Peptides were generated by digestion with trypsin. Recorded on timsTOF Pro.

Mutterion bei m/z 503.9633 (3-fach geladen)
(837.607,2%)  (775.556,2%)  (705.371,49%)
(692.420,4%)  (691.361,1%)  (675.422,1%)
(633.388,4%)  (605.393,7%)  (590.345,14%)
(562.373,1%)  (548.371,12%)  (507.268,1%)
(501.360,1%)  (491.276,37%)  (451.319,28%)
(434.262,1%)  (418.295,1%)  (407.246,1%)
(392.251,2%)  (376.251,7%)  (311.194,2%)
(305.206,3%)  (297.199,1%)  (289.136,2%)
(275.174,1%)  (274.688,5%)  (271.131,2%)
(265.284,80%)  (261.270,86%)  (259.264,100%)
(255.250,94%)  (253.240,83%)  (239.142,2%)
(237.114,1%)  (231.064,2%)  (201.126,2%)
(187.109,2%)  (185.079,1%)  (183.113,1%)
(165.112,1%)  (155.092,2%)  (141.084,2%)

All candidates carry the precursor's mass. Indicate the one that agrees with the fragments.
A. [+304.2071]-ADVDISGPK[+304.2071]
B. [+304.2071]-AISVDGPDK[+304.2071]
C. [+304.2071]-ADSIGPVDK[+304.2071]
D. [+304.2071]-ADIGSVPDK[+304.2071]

A, that is, [+304.2071]-ADVDISGPK[+304.2071]. Matches among the b and y ions: 9 for A, 2 for B, 3 for C and 3 for D.

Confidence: near certain, 99%
Fragment annotation:
y1	451.319
y2	548.371
y2(2+)	274.688
y3	605.393
y4	692.420
b1	376.251
b2	491.276
b3	590.345
b4	705.371